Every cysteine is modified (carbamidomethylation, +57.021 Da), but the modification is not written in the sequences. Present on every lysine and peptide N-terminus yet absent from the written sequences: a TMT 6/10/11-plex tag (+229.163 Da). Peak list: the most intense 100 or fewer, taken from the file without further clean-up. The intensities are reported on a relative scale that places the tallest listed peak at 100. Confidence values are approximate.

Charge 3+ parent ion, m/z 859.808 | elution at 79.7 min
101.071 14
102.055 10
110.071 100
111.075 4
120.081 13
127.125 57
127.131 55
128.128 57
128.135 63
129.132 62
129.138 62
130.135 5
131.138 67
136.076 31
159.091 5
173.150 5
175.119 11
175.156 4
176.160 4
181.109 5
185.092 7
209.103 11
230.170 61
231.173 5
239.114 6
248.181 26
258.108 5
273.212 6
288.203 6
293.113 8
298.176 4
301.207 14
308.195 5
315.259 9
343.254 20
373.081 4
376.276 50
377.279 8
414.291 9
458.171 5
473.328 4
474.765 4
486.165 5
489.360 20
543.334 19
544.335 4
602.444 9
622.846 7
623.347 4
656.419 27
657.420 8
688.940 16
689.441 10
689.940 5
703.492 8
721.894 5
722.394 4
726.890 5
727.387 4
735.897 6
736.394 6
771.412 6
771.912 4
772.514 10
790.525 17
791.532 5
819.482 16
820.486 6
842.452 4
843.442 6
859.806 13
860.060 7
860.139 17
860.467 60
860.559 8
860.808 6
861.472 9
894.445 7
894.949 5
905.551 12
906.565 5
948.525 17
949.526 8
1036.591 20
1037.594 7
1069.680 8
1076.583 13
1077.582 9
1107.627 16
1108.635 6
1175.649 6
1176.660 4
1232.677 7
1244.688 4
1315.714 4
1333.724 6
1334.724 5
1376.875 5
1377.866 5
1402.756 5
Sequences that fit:
1. AIEIYEQVGTHAMDSTLLK - firm
Modified residues: only the fixed ones
Calculated monoisotopic mass: 2576.3926 Da
Intensity explained: 79%
Cleavages seen: 18 of 18
Protein's organism: Oreochromis niloticus
Neutral mass: 2576.402 Da
Order not shown by the fragments: none
Assignments:
* 110.071 = imm H
* 131.138 = reporter ion
* 128.135 = reporter ion
* 129.132 = reporter ion
* 129.138 = reporter ion
* 230.170 = intact tag
* 127.125 = reporter ion
* 128.128 = reporter ion
* 127.131 = reporter ion
* 376.276 = y1
* 136.076 = imm Y
* 656.419 = b4
* 489.360 = y2
* 1036.591 = y7
* 543.334 = b3
* 790.525 = y5
* 860.139 = p^3+i
* 948.525 = b6
* 819.482 = b5
* 1107.627 = y8
* 101.071 = imm Q
* 301.207 = b1
* 859.806 = p^3
* 1076.583 = b7
* 905.551 = y6
* 209.103 = int. HA
* 102.055 = imm E
* 772.514 = y5-18
* 1077.582 = b7+i
* 414.291 = b2
* 602.444 = y3
* 703.492 = y4
* 949.526 = b6+i
* 657.420 = b4+i
* 293.113 = int. YE
* 377.279 = y1+i
* 1037.594 = y7+i
* 622.846 = y9^2
* 894.445 = b14^2
* 1232.677 = b9
* 735.897 = b11^2
* 820.486 = b5+i
* 1175.649 = b8
* 273.212 = a1
* 771.412 = b12^2
* 736.394 = b11^2+i
* 1333.724 = b10
* 1108.635 = y8+i
* 239.114 = int. TH
* 726.890 = b11-18^2
* 130.135 = reporter ion
* 231.173 = intact tag+i
* 791.532 = y5+i
* 258.108 = int. EQ
* 181.109 = int. HA-28
* 894.949 = b14^2+i
* 1402.756 = y11
* 1334.724 = b10+i
* 771.912 = b12^2+i
* 1244.688 = y9
* 1176.660 = b8+i
* 727.387 = b11-18^2+i
* 544.335 = b3+i
* 1315.714 = b10-18
* 623.347 = y9^2+i
* 111.075 = imm H+i

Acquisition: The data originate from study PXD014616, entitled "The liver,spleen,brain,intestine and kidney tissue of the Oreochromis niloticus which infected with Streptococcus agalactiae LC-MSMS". The sample derives from Oreochromis niloticus niloticus. Nile tilapia were infected with a virulent Streptococcus agalactiae strain (HN016) or its attenuated passage-derived strain (YM001), alongside uninfected controls, to study how the pathogen causes acute meningitis. Host tissues were analysed by TMT-labelled quantitative proteomics with high-pH peptide fractionation. Tissue lysis in urea/SDS, reduction, alkylation, trypsin digestion, TMT labelling, pooling, high-pH reversed-phase fractionation, then nanoLC C18 with Q Exactive MS/MS (m/z 350-1300). Sample details: fraction: 10. Digestion of the proteins employed trypsin. Instrument used: Q Exactive. Fragmentation used: HCD.